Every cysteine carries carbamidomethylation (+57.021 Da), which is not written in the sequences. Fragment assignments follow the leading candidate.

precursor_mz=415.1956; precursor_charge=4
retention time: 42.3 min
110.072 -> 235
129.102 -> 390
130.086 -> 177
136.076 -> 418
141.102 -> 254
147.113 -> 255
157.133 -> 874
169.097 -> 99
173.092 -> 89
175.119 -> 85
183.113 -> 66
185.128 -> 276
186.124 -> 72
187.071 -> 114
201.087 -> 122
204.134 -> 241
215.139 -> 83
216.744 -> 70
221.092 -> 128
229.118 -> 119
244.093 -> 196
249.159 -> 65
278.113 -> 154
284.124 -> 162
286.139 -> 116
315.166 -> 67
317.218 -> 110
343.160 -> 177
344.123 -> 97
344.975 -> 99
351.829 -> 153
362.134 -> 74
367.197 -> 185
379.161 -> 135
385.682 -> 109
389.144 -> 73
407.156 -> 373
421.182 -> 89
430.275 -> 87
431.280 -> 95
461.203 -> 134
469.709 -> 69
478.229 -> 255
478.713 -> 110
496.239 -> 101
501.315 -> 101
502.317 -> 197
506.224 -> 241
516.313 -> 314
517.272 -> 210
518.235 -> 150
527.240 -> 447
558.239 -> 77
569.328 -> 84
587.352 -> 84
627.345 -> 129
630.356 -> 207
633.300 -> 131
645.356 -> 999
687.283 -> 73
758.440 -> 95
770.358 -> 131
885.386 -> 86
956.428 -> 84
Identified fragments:
| m/z | ion |
|---|---|
| 527.240 | y9(2+) |
| 136.076 | imm Y |
| 129.102 | y1-H2O |
| 407.156 | b4 |
| 147.113 | y1 |
| 478.229 | y4-H2O |
| 204.134 | y2 |
| 506.224 | b5 |
| 110.072 | imm H |
| 244.093 | int. GGE |
| 367.197 | y3 |
| 130.086 | y1-NH3 |
| 343.160 | int. GGEV |
| 284.124 | int. PAD |
| 278.113 | b3 |
| 351.829 | y9(3+) |
| 518.235 | y9-H2O(2+) |
| 379.161 | a4 |
| 633.300 | y5 |
| 770.358 | y6 |
| 221.092 | b2 |
| 286.139 | int. GEV |
| 478.713 | y8(2+) |
| 385.682 | y6(2+) |
| 496.239 | y4 |
| 421.182 | int. PADH |
| 885.386 | y7 |
| 956.428 | y8 |
| 558.239 | int. PADHH |
| 389.144 | b4-H2O |
| 687.283 | int. PADHHE |
| 186.124 | y2-H2O |
| 469.709 | y8-H2O(2+) |
Candidate: YGGEVVPADHHEYGK
Confidence: almost certain
PTMs: none | Chemical formula: C74H104N20O24 | Monoisotopic mass: 1656.7532 Da | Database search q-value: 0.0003 | Order not fixed by the main ion series: Y1-G2

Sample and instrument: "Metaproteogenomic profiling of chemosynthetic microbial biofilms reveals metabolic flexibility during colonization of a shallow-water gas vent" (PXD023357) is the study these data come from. Digestion of the proteins employed trypsin.